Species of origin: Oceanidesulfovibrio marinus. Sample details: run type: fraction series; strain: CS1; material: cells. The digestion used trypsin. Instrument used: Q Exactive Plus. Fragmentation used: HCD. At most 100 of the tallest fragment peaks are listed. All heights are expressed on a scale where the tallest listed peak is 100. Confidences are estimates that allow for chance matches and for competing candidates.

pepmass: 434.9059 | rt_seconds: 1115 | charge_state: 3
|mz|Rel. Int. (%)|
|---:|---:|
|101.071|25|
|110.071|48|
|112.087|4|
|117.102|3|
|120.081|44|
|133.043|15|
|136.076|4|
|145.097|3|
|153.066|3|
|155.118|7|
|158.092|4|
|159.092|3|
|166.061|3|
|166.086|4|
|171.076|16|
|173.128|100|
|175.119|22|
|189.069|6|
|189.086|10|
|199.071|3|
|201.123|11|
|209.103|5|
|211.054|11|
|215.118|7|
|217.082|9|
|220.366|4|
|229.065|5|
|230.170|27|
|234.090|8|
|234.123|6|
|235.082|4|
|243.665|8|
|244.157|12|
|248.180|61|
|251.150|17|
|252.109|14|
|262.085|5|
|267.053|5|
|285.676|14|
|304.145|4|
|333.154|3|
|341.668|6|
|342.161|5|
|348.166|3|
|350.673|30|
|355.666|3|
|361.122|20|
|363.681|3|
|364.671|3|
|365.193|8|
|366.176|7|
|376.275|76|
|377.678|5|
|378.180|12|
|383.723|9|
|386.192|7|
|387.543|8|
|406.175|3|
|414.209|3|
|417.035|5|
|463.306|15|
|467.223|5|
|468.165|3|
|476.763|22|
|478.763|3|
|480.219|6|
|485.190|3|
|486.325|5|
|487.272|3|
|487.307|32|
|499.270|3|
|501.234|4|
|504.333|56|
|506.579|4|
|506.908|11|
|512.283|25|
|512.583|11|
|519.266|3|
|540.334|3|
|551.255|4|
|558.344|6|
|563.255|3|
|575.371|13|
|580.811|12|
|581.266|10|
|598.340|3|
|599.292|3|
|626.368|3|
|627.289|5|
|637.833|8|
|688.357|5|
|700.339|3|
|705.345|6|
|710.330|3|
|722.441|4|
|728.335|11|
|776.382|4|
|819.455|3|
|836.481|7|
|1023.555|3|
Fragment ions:
  376.275 y1 +K[TMT6plex]
  504.333 y2 +Q
  575.371 y3 +A
  722.441 y4 +F
  836.481 y5 +N
  487.272 y6²⁺ +H
  217.082 b2 +TD
  467.223 b4 +LH
  581.266 b5 +N
  728.335 b6 +F
  364.671 b6²⁺
  486.325 y2-H2O
  487.307 y2-NH3
  244.157 y2-NH3²⁺
  558.344 y3-NH3
  819.455 y5-NH3
  478.763 y6-NH3²⁺
  199.071 b2-H2O
  563.255 b5-H2O
  710.330 b6-H2O
  355.666 b6-H2O²⁺
  189.086 a2
  700.339 a6
  333.154 int NFA
  365.193 int LHN
  366.176 int DLH
  480.219 int DLHN
  101.071 immonium Q
  110.071 immonium H
  120.081 immonium F
  230.170 cleaved tag
Possible sequences: {"TDLHNFAQK[TMT6plex]": "99%"}
Precursor mass error: +2.1 ppm
Explained intensity: 40%
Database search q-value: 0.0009